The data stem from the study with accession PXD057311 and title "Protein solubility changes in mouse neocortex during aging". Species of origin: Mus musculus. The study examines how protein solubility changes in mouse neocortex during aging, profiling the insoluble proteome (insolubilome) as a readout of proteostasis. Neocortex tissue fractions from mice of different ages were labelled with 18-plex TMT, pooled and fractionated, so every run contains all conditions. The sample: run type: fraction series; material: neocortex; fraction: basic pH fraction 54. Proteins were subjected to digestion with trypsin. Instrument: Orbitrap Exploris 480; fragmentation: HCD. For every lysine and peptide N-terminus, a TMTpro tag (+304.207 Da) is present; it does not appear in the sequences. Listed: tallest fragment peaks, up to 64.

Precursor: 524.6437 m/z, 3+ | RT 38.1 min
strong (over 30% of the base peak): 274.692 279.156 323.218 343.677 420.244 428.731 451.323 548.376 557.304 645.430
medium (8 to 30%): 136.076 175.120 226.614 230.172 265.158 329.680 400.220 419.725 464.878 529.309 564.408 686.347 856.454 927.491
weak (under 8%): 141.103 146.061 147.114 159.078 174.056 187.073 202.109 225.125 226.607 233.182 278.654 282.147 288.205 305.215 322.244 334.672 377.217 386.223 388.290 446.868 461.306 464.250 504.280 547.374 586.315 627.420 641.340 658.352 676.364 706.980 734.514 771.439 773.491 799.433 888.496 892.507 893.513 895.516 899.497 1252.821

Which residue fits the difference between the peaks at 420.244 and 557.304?
Between the peaks lies a gap of 137.060, matching histidine (H), for which the residue mass is 137.059.

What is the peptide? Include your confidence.
DHELGAPPK
Est. probability: 99%
Lower-ranked matches: n/a

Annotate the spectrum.
274.692 -> y2^2, 279.156 -> b2^2, 305.215 -> tag ion, 323.218 -> y3^2, 334.672 -> b3-H2O^2, 343.677 -> b3^2, 400.220 -> b4^2, 419.725 -> b5-H2O^2, 420.244 -> b1, 428.731 -> b5^2, 451.323 -> y1, 464.250 -> b6^2, 529.309 -> a2, 548.376 -> y2, 557.304 -> b2, 627.420 -> y3-H2O, 645.430 -> y3, 658.352 -> a3, 686.347 -> b3, 771.439 -> a4, 773.491 -> y5, 799.433 -> b4, 856.454 -> b5, 899.497 -> a6, 927.491 -> b6

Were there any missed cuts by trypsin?
Zero missed sites.

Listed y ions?
y1, y2, y3 and y5.